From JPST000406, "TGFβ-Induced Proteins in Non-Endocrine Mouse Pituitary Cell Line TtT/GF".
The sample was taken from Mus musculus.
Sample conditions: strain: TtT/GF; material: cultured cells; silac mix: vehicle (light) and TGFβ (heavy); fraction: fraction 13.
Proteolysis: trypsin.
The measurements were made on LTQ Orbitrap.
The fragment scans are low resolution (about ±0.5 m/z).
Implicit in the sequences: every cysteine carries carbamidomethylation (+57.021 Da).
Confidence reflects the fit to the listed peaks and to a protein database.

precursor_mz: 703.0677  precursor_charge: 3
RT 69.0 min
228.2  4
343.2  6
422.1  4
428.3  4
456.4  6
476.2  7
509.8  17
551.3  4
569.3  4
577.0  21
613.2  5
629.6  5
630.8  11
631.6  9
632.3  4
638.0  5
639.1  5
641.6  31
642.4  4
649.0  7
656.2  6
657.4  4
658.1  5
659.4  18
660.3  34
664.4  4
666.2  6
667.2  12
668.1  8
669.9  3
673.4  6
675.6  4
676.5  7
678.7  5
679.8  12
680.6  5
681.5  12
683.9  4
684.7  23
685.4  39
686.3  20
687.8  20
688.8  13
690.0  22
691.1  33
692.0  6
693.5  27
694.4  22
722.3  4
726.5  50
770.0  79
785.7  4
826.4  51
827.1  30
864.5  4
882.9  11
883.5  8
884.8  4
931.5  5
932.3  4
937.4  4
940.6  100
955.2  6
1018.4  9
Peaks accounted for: 1018.4 -> y9 | 509.8 -> y9(2+) | 577.0 -> y10(2+) | 641.6 -> y11(2+) | 726.5 -> y13(2+) | 770.0 -> y14(2+) | 882.9 -> y16(2+) | 940.6 -> y17(2+) | 228.2 -> b2 | 343.2 -> b3 | 456.4 -> b4 | 569.3 -> b5 | 656.2 -> b6 | 658.1 -> b12(2+) | 864.5 -> b16(2+) | 685.4 -> a7 | 826.4 -> b8 or y15(2+)
Putative IDs: {"VQDILSGIEK[+6.0201]PQVSNIQAR[+6.0201]": "99%"}
Mods: a heavy SILAC label on K10 and a heavy SILAC label on R19
Chemical formula: C78[13C]12H155N27O30
Precursor error: -1.1 ppm
Intensity explained: 48%
Bond coverage: 10 of 18
Protein's organism: Mus musculus